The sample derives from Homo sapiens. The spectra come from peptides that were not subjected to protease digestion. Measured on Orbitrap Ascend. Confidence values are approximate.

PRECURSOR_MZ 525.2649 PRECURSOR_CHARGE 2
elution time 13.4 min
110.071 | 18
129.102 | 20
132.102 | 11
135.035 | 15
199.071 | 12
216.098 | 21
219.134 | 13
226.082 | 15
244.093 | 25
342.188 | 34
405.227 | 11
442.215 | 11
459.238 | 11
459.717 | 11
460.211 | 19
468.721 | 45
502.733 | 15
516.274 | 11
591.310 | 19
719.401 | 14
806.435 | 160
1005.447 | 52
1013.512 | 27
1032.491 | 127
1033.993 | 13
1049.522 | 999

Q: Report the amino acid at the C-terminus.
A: Leucine or isoleucine, written L/I.

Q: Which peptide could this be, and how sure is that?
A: NESKRSESL 99%

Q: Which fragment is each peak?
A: 132.102 [y1] | 216.098 [a2] | 219.134 [y2] | 226.082 [b2-H2O] | 244.093 [b2] | 459.238 [y8-H2O 2+] | 459.717 [b8 2+] | 591.310 [y5] | 719.401 [y6] | 806.435 [y7] | 1049.522 [precursor]

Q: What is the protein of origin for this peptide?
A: GPALPP motifs-containing protein 1 (GPALPP1, Q8IXQ4), residues 268 to 276.

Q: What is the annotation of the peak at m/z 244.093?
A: Ion b2 is the peak at m/z 244.093: the first 2 residues (NE), charge 1+.

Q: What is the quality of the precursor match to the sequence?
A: The error is +0.3 ppm relative to the theoretical m/z of 525.2647.

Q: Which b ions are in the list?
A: b2 and b8.